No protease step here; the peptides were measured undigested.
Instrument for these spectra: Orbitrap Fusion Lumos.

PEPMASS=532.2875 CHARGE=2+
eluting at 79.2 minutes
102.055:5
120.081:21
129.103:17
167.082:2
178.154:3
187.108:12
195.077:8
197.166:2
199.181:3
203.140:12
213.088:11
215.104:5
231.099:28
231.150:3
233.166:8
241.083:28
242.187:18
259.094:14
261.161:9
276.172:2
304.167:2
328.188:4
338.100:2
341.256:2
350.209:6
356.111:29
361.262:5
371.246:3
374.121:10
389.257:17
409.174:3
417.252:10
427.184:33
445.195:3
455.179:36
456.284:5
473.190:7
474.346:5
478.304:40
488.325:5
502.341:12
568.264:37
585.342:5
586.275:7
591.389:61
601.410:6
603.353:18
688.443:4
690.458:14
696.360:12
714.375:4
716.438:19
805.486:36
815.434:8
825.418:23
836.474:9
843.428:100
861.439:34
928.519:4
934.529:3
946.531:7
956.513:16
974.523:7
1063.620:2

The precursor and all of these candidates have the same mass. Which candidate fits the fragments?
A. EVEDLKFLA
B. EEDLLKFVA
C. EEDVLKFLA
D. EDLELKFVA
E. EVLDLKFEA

Answer C: EEDVLKFLA.

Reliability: confident, 99%
Peak assignments: 102.055 (a1); 120.081 (immonium F); 187.108 (int DV-CO); 203.140 (y2); 215.104 (int DV); 231.099 (a2); 233.166 (int FL-CO); 241.083 (b2-H2O); 242.187 (int LK); 259.094 (b2); 261.161 (int FL); 276.172 (int KF); 328.188 (int DVL); 341.256 (int VLK); 350.209 (y3); 356.111 (b3-H2O); 374.121 (b3); 389.257 (int LKF); 445.195 (a4); 455.179 (b4-H2O); 456.284 (int DVLK); 473.190 (b4); 478.304 (y4); 488.325 (int VLKF); 502.341 (int LKFL); 568.264 (b5-H2O); 586.275 (b5); 591.389 (y5); 690.458 (y6); 696.360 (b6-H2O); 714.375 (b6); 805.486 (y7); 843.428 (b7-H2O); 861.439 (b7); 934.529 (y8); 946.531 (a8); 956.513 (b8-H2O); 974.523 (b8)